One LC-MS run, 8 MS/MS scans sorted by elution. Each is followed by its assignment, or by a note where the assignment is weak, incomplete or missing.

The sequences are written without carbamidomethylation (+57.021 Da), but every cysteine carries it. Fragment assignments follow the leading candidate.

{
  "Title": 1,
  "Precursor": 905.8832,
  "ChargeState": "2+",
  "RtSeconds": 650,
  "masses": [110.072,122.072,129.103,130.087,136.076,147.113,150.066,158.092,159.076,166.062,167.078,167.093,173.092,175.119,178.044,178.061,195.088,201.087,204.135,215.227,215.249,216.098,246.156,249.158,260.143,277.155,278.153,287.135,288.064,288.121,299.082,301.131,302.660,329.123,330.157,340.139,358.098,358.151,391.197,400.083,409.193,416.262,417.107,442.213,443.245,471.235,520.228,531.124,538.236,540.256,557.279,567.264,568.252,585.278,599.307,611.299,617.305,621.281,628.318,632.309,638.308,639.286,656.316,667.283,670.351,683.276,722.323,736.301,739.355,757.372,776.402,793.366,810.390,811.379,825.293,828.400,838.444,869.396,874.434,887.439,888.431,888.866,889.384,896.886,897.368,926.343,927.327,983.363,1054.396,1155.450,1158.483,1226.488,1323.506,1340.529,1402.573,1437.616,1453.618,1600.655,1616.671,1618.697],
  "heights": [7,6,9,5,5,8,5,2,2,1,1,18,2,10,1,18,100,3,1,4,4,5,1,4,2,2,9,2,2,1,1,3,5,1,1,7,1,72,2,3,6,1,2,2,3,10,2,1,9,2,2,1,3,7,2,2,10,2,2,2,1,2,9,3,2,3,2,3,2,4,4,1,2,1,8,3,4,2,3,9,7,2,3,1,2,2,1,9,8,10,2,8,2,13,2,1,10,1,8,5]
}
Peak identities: 147.113 is y1 +K | 278.153 is y2 +M | 683.276 is y5 +EEM[+15.9949] | 926.343 is y7 +T[-18.0106]C | 983.363 is y8 +G | 1054.396 is y9 +A | 1155.450 is y10 +T | 1226.488 is y11 +A | 1340.529 is y12 +N | 1453.618 is y13 +L | 1616.671 is y14 +Y | 195.088 is b2 +GH | 358.151 is b3 +Y | 471.235 is b4 +L | 585.278 is b5 +N | 656.316 is b6 +A | 828.400 is b8 +TA | 129.103 is y1-H2O | 130.087 is y1-NH3 | 260.143 is y2-H2O | 825.293 is y6-H2O | 1323.506 is y12-NH3 | 340.139 is b3-H2O | 567.264 is b5-H2O | 568.252 is b5-NH3 | 638.308 is b6-H2O | 639.286 is b6-NH3 | 739.355 is b7-H2O | 810.390 is b8-H2O | 811.379 is b8-NH3 | 1600.655 is b15-CH4SO | 167.093 is a2 | 330.157 is a3 | 628.318 is a6 | 897.368 is precursor-NH3++ | 173.092 is internal-AT | 249.158 is internal-YL-CO | 277.155 is internal-YL | 287.135 is internal-NAT | 301.131 is internal-HY | 391.197 is internal-YLN | 110.072 is H immonium | 136.076 is Y immonium
ID: GHYLNATAGT[-18.0106]CEEM[+15.9949]MK 0.35; GHYLNATAGTCE[-18.0106]EM[+15.9949]MK 0.25; GHYLNATAGTCEE[-18.0106]M[+15.9949]MK 0.25

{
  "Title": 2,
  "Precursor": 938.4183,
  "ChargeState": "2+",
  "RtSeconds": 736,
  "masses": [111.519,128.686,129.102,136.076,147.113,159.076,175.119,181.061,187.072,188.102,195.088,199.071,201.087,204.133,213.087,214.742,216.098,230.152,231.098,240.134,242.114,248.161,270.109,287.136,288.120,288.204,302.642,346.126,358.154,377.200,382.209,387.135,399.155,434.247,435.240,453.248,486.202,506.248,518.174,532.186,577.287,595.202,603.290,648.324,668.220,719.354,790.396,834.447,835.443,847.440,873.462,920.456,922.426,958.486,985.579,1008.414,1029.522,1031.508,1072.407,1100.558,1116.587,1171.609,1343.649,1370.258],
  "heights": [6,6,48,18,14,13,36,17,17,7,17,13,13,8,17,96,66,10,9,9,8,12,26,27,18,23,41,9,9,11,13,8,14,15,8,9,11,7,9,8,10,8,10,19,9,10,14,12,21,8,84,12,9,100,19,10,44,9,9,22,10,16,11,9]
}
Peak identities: 147.113 is y1 +K | 248.161 is y2 +T | 377.200 is y3 +E | 506.248 is y4 +E | 577.287 is y5 +A | 648.324 is y6 +A | 719.354 is y7 +A | 790.396 is y8 +A | 958.486 is y10 +PA | 1029.522 is y11 +A | 1100.558 is y12 +A | 1171.609 is y13 +A | 1343.649 is y15 +GD | 187.072 is b2 +DA | 288.120 is b3 +T | 532.186 is b5 +ED | 129.102 is y1-H2O | 230.152 is y2-H2O | 270.109 is b3-H2O | 399.155 is b4-H2O | 159.076 is a2 | 240.134 is internal-AAP | 346.126 is internal-TED | 382.209 is internal-PAAAA | 453.248 is internal-PAAAAA
ID: DATEDGDAAAPAAAAAEETK isolated at M+1 0.99
Chemical formula: C75H119N21O35; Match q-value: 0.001; Residues whose order the peaks leave open: D1-A2, E4-D5, G6-D7, P11-A12

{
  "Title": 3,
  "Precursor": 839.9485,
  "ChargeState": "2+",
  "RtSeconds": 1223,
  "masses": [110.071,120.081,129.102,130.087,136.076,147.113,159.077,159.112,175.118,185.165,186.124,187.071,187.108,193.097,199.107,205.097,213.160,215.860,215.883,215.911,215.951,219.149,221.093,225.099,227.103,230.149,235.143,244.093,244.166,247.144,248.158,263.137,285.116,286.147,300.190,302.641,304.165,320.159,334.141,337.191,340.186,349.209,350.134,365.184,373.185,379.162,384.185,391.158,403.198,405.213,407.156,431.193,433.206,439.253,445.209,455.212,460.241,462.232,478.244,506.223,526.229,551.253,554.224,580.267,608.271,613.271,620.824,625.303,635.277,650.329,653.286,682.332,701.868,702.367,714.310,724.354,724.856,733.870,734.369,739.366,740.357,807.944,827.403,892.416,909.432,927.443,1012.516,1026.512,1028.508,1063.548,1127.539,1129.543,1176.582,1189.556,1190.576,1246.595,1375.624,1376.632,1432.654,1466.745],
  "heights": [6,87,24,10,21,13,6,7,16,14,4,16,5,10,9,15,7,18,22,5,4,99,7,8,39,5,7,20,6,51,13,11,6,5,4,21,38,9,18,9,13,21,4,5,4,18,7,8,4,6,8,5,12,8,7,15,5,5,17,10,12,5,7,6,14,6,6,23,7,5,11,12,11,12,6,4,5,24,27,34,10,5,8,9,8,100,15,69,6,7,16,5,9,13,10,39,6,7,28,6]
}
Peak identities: 175.118 is y1 +R | 613.271 is y5 | 714.310 is y6 +T | 827.403 is y7 +L | 1012.516 is y9 +GK | 1127.539 is y10 +N[+0.9840] | 620.824 is y11++ +L | 1466.745 is y13 +PE | 733.870 is y13++ | 213.160 is b2 +VL | 439.253 is b4 +PE | 1063.548 is y10-CH4SO | 701.868 is y13-CH4SO++ | 724.856 is y13-H2O++ | 650.329 is b6-NH3 | 185.165 is a2 | 807.944 is precursor-CH4SO++ | 120.081 is F immonium | 702.367 is y13-CH4SO++ isotope | 734.369 is y13++ isotope
ID: VLPELN[+0.9840]GKLTGM[+15.9949]SFR 0.80

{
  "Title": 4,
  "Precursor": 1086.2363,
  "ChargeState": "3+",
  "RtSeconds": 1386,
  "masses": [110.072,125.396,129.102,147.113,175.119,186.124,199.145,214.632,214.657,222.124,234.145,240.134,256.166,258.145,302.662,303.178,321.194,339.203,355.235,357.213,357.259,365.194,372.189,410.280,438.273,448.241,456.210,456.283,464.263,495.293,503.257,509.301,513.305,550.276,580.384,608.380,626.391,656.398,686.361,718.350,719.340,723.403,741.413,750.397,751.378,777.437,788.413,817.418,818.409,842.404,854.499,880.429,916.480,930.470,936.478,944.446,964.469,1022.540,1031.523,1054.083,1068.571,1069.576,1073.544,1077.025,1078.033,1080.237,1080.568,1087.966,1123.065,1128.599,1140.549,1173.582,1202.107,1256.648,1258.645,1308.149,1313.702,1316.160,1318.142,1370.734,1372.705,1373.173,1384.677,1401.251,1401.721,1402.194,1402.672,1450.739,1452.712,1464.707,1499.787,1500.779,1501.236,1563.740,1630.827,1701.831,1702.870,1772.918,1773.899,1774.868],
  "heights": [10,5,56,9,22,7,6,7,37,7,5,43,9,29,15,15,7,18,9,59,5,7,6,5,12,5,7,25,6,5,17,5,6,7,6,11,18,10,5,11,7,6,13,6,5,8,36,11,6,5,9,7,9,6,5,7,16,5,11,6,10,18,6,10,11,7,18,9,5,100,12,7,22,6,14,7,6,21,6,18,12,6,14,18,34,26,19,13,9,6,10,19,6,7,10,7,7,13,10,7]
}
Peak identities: 175.119 is y1 +R | 303.178 is y3 +GA | 503.257 is y5 +AE | 718.350 is y7 +TN | 817.418 is y8 +V | 1128.599 is y11 +PTI | 1313.702 is y13 +GK | 1370.734 is y14 +G | 1499.787 is y15 +E | 750.397 is y15++ | 1630.827 is y16 +M | 1772.918 is y18 +AA | 936.478 is y19++ +V | 1123.065 is y23++ | 1173.582 is y24++ +T | 1202.107 is y25++ +G | 1258.645 is y26++ +L | 1316.160 is y27++ +D | 1372.705 is y28++ +I | 1450.739 is y30++ +VG | 258.145 is b2 +EK | 357.213 is b3 +V | 456.283 is b4 +V | 513.305 is b5 +G | 626.391 is b6 +I | 741.413 is b7 +D | 854.499 is b8 +L | 240.134 is b2-H2O | 339.203 is b3-H2O | 438.273 is b4-H2O | 495.293 is b5-H2O | 608.380 is b6-H2O | 723.403 is b7-H2O | 1080.237 is precursor-H2O+++ | 1080.568 is precursor-NH3+++ | 186.124 is internal-GK | 199.145 is internal-VV | 256.166 is internal-VVG | 372.189 is internal-NSAV
ID: EKVVGIDLGTTNSAVAAMEGGKPTIVTNAEGAR 0.99
Chemical formula: C137H234N40O49S; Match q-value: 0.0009; Residues whose order the peaks leave open: E1-K2, T11-A14, G21-K22, P23-I25, T27-N28, A29-E30, G31-A32

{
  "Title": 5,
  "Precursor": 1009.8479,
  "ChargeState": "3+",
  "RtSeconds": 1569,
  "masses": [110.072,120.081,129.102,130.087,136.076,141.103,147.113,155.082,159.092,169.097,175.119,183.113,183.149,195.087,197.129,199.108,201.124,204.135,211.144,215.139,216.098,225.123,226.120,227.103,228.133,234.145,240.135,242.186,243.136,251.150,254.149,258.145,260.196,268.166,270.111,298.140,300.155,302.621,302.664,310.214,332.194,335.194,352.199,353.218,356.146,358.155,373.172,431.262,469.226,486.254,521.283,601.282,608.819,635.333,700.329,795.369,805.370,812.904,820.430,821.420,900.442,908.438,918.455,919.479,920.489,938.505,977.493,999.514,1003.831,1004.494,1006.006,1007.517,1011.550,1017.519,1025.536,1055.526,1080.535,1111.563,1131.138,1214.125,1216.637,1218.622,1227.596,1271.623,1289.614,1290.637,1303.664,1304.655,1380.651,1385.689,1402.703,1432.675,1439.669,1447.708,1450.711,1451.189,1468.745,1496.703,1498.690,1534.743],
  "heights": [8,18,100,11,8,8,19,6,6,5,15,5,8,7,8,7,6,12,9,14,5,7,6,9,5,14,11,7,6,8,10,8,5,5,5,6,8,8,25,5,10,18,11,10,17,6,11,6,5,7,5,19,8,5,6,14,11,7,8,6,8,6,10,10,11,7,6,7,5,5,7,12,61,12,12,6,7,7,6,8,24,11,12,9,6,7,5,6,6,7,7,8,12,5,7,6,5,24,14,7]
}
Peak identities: 147.113 is y1 +K | 234.145 is y2 +S | 335.194 is y3 +T | 521.283 is y5 +SV | 635.333 is y6 +N | 795.369 is y7 +C | 908.438 is y8 +I | 1080.535 is y10 +AT | 1227.596 is y11 +F | 1439.669 is y13 +PD | 1496.703 is y14 +G | 812.904 is y15++ +K | 1111.563 is y22++ | 258.145 is b2 +KE | 373.172 is b3 +D | 486.254 is b4 +I | 601.282 is b5 +D | 805.370 is b7 +GF | 918.455 is b8 +L | 1017.519 is b9 +V | 1289.614 is b13 | 1402.703 is b14 +L | 129.102 is y1-H2O | 130.087 is y1-NH3 | 159.092 is y3-H2O++ | 240.135 is b2-H2O | 356.146 is b3-NH3 | 469.226 is b4-NH3 | 900.442 is b8-H2O | 999.514 is b9-H2O | 1271.623 is b13-H2O | 1385.689 is b14-NH3 | 1003.831 is precursor-NH3+++ | 216.098 is internal-GAS | 120.081 is F immonium
ID: KEDIDGFLVGGASLKGPDFATICNSVTSK isolated at M+1 0.99
Chemical formula: C132H212N34O45S; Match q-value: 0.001; Residues whose order the peaks leave open: K1-E2, G6-F7, G10-S13, P17-D18, A20-T21, S25-V26

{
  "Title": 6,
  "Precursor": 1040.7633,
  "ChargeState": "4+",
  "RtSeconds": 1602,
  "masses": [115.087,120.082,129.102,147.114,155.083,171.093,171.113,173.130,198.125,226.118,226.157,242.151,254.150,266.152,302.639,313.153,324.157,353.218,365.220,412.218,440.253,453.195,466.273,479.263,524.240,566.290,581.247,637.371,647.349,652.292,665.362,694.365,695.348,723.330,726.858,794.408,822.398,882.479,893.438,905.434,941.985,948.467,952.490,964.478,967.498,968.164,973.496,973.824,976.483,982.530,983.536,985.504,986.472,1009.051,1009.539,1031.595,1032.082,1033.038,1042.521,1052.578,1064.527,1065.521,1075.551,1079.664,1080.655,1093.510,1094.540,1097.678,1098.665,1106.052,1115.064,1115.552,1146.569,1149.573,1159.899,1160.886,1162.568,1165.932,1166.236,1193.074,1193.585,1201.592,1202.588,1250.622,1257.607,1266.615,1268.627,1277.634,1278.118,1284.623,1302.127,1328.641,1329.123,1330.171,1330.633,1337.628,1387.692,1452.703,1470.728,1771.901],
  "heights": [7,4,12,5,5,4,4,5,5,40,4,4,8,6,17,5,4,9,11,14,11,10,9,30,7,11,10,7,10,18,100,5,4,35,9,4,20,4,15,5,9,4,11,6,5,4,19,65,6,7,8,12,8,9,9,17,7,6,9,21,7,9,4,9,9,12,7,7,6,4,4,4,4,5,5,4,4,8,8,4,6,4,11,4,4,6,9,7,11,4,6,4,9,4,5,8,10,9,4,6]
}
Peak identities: 147.114 is y1 +K | 466.273 is y3 +RY | 882.479 is y7 | 1052.578 is y9 +GL | 1268.627 is y11 +TD | 985.504 is y16++ | 1064.527 is y18++ +GT | 1115.064 is y19++ +T | 1266.615 is y22++ +ESS | 1302.127 is y23++ +A | 1337.628 is y24++ +A | 412.218 is b4 | 566.290 is b6 +PG | 665.362 is b7 +V | 1387.692 is b15 | 129.102 is y1-H2O | 1149.573 is y10-H2O | 1250.622 is y11-H2O | 976.483 is y16-H2O++ | 1106.052 is y19-H2O++ | 1193.074 is y21-H2O++ | 1193.585 is y21-NH3++ | 1257.607 is y22-H2O++ | 1328.641 is y24-H2O++ | 1329.123 is y24-NH3++ | 266.152 is b3-H2O | 647.349 is b7-H2O | 637.371 is a7 | 242.151 is internal-AAV | 254.150 is internal-PGV | 313.153 is internal-SPQ | 324.157 is internal-PPE | 479.263 is internal-PQPGV | 524.240 is internal-PPEEA
ID: VSPQPGVPPEEAGAAVAAESSTGTWTT[+27.9949]VWTDGLTSLDRYK 0.10; VSPQPGVPPEEAGAAVAAESSTGTWTTVWT[+27.9949]DGLTSLDRYK 0.10; VSPQPGVPPEEAGAAVAAESSTGTWT[+27.9949]TVWTDGLTSLDRYK 0.10

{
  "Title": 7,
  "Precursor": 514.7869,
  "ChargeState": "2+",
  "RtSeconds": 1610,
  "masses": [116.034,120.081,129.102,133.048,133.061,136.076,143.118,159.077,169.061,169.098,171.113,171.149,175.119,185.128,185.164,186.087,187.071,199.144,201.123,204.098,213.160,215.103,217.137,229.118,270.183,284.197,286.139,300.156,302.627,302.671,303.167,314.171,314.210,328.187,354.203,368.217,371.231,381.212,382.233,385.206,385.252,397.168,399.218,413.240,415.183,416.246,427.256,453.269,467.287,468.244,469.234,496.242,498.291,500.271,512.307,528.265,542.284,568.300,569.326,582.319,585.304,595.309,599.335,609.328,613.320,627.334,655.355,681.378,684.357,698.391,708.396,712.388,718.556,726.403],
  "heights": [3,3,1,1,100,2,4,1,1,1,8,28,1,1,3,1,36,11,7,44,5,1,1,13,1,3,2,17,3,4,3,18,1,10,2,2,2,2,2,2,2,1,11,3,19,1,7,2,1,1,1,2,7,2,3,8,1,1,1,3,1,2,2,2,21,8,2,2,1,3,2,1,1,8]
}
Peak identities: 133.061 is y1 +N | 204.098 is y2 +A | 303.167 is y3 +V | 416.246 is y4 +I | 199.144 is b2 +VV | 314.171 is b3 +D | 427.256 is b4 +L | 498.291 is b5 +A | 613.320 is b6 +D | 726.403 is b7 +I | 116.034 is y1-NH3 | 186.087 is y2-H2O | 187.071 is y2-NH3 | 286.139 is y3-NH3 | 595.309 is b6-H2O | 708.396 is b7-H2O | 171.149 is a2 | 143.118 is internal-VA-CO | 171.113 is internal-VA | 185.128 is internal-LA | 185.164 is internal-IV-CO | 201.123 is internal-DL-CO | 213.160 is internal-IV | 215.103 is internal-VD | 229.118 is internal-DL | 284.197 is internal-IVA | 300.156 is internal-DLA | 328.187 is internal-VDL | 413.240 is internal-LADI | 415.183 is internal-DLAD
ID: VVDLADIVAN 0.99
Chemical formula: C45H77N11O16; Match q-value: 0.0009; Residues whose order the peaks leave open: none

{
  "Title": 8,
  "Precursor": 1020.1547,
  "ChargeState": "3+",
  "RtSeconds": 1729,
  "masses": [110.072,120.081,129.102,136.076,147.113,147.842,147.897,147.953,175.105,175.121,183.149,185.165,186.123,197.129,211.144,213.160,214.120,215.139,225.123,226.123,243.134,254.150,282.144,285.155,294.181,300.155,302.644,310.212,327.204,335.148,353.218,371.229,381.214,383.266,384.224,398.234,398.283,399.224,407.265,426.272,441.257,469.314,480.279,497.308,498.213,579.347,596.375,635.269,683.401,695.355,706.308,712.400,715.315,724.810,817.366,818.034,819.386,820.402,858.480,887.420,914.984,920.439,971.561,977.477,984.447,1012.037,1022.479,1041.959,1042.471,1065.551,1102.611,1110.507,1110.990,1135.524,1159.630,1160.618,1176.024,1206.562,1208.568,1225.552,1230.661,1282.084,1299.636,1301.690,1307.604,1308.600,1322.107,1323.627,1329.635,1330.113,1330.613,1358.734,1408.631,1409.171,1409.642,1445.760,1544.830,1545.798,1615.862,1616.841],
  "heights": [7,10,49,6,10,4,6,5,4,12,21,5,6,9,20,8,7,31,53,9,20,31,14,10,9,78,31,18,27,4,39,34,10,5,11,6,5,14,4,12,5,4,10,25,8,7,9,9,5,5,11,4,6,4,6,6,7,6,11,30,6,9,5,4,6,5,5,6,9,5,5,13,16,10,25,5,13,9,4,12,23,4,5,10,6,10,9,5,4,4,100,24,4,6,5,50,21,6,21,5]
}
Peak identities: 175.121 is y1 +R | 335.148 is y2 +C | 498.213 is y3 +Y | 635.269 is y4 +H | 706.308 is y5 +A | 819.386 is y6 +L | 920.439 is y7 +T | 1135.524 is y9 +NT | 1206.562 is y10 +A | 1307.604 is y11 +T | 1041.959 is y18++ | 1110.507 is y19++ +H | 1176.024 is y20++ +M | 1225.552 is y21++ +V | 1282.084 is y22++ +I | 1330.613 is y23++ +P | 243.134 is b2 +EL | 300.155 is b3 +G | 399.224 is b4 +V | 695.355 is b12++ | 1322.107 is y23-NH3++ | 225.123 is b2-H2O | 282.144 is b3-H2O | 381.214 is b4-H2O | 215.139 is a2 | 371.229 is a4 | 254.150 is internal-GVP | 310.212 is internal-VPI | 715.315 is internal-PIVMHD[+21.9819] | 110.072 is H immonium | 120.081 is F immonium | 136.076 is Y immonium | 1308.600 is y11 isotope
ID: ELGVPIVMHDYLTGGFTANTTLAHYCR, carrying a sodium ion in place of a proton (+21.982 Da) at an undetermined site 0.90

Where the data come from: The sample was sourced from Brachypodium distachyon. The study looks for proteins that interact with the Brachypodium distachyon Regulator of Stress and Flowering protein (BdRFS) in healthy leaf tissue. An N-terminally His-SUMO-tagged BdRFS, truncated by its first 45 residues to make it soluble, was used as bait for co-immunoprecipitation, and the eluted proteins were identified by LC-MS/MS. Digestion enzyme: trypsin. Which instrument and fragmentation? Q Exactive HF and HCD.